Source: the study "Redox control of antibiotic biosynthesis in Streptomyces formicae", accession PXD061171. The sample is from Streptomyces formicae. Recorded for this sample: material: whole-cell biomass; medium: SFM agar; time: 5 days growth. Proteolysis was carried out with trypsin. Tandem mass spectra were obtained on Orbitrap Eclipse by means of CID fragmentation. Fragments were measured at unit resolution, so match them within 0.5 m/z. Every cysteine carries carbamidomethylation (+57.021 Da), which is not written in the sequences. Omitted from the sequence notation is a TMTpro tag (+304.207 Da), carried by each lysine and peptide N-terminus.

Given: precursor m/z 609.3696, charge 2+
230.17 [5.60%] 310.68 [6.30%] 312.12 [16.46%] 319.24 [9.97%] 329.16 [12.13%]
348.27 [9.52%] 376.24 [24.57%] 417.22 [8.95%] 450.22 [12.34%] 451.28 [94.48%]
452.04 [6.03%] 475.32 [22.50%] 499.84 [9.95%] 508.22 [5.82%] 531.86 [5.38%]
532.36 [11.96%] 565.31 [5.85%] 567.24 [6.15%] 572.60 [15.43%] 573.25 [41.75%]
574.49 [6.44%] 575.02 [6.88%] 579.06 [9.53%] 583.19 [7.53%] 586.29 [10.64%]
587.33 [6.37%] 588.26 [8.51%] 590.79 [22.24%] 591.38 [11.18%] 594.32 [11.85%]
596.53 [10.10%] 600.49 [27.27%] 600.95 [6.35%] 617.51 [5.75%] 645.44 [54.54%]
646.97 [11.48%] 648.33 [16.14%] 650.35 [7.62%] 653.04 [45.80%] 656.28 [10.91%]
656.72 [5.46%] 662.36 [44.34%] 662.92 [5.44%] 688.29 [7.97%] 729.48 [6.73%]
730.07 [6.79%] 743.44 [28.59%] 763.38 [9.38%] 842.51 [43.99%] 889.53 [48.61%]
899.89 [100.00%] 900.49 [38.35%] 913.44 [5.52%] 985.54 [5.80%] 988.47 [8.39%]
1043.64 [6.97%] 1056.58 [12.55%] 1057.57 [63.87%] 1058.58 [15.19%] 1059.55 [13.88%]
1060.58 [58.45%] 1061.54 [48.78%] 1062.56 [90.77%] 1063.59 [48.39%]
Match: AVGLPFPGR - 0.99
Mods: only the fixed ones
Molecular formula: C51[13C]7H93N13[15N]2O13
Share of listed intensity explained: 26%
Bond coverage: 6 of 8
Order not shown by the fragments: P5-F6, P7-G8
Annotation:
230.17 [5.60%][unassigned] 310.68 [6.30%][unassigned] 312.12 [16.46%][y_3-NH3] 319.24 [9.97%][unassigned] 329.16 [12.13%][y_3]
348.27 [9.52%][a_1] 376.24 [24.57%][b_1] 417.22 [8.95%][unassigned] 450.22 [12.34%][unassigned] 451.28 [94.48%][unassigned]
452.04 [6.03%][unassigned] 475.32 [22.50%][b_2] 499.84 [9.95%][unassigned] 508.22 [5.82%][unassigned] 531.86 [5.38%][unassigned]
532.36 [11.96%][b_3] 565.31 [5.85%][unassigned] 567.24 [6.15%][unassigned] 572.60 [15.43%][unassigned] 573.25 [41.75%][y_5]
574.49 [6.44%][unassigned] 575.02 [6.88%][unassigned] 579.06 [9.53%][unassigned] 583.19 [7.53%][unassigned] 586.29 [10.64%][unassigned]
587.33 [6.37%][unassigned] 588.26 [8.51%][unassigned] 590.79 [22.24%][unassigned] 591.38 [11.18%][unassigned] 594.32 [11.85%][unassigned]
596.53 [10.10%][unassigned] 600.49 [27.27%][precursor-H2O++] 600.95 [6.35%][unassigned] 617.51 [5.75%][a_4] 645.44 [54.54%][b_4]
646.97 [11.48%][unassigned] 648.33 [16.14%][unassigned] 650.35 [7.62%][unassigned] 653.04 [45.80%][unassigned] 656.28 [10.91%][unassigned]
656.72 [5.46%][unassigned] 662.36 [44.34%][unassigned] 662.92 [5.44%][unassigned] 688.29 [7.97%][unassigned] 729.48 [6.73%][unassigned]
730.07 [6.79%][unassigned] 743.44 [28.59%][y_7] 763.38 [9.38%][unassigned] 842.51 [43.99%][y_8] 889.53 [48.61%][b_6]
899.89 [100.00%][unassigned] 900.49 [38.35%][unassigned] 913.44 [5.52%][unassigned] 985.54 [5.80%][unassigned] 988.47 [8.39%][unassigned]
1043.64 [6.97%][b_8] 1056.58 [12.55%][unassigned] 1057.57 [63.87%][unassigned] 1058.58 [15.19%][unassigned] 1059.55 [13.88%][unassigned]
1060.58 [58.45%][unassigned] 1061.54 [48.78%][unassigned] 1062.56 [90.77%][unassigned] 1063.59 [48.39%][unassigned]